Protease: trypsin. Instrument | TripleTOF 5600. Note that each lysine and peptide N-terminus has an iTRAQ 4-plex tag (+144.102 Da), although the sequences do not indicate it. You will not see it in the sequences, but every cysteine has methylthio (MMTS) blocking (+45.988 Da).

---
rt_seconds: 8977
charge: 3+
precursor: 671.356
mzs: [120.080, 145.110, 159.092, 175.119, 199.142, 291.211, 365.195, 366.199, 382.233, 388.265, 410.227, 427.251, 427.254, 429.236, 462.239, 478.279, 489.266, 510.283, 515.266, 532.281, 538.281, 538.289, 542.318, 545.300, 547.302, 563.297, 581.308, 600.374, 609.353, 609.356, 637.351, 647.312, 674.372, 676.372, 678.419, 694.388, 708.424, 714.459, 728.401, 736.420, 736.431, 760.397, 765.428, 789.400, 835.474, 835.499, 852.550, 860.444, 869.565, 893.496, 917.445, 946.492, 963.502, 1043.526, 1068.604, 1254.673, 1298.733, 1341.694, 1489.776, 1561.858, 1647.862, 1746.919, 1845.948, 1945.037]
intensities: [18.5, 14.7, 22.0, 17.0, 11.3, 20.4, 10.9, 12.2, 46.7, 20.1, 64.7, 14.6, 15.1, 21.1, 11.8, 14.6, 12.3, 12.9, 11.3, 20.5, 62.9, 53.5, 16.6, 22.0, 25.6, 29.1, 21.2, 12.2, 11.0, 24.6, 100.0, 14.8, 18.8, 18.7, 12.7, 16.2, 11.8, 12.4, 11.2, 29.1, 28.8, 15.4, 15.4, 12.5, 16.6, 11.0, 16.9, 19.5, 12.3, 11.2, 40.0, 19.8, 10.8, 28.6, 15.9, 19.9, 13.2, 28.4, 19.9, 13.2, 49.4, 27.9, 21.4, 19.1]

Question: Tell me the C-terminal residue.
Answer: R (arginine).

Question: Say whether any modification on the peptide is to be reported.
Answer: No modifications to list.

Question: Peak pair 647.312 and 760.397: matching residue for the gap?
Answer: It works out to 113.085, which fits leucine or isoleucine (L/I) (residue mass 113.084).

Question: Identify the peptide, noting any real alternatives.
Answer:
1. FHIQWLPWLDQGTAR, fairly confident

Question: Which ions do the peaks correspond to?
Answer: 120.08 -> immonium F; 145.11 -> cleaved tag; 159.09 -> immonium W; 175.12 -> y1; 429.24 -> b2; 515.27 -> y5-NH3; 532.28 -> y5; 542.32 -> b3; 647.31 -> y6; 674.37 -> b9-H2O^2+; 760.40 -> y7; 1043.53 -> y9; 1647.86 -> b12-H2O
Probable second peptide in the scan: AGHQVVVVVSAMSGETDRLLQLAR [z=4] - 410.23 -> b3; 538.28 -> b4; 637.35 -> b5; 736.42 -> b6; 869.57 -> y7; 1489.78 -> y13; 1746.92 -> y16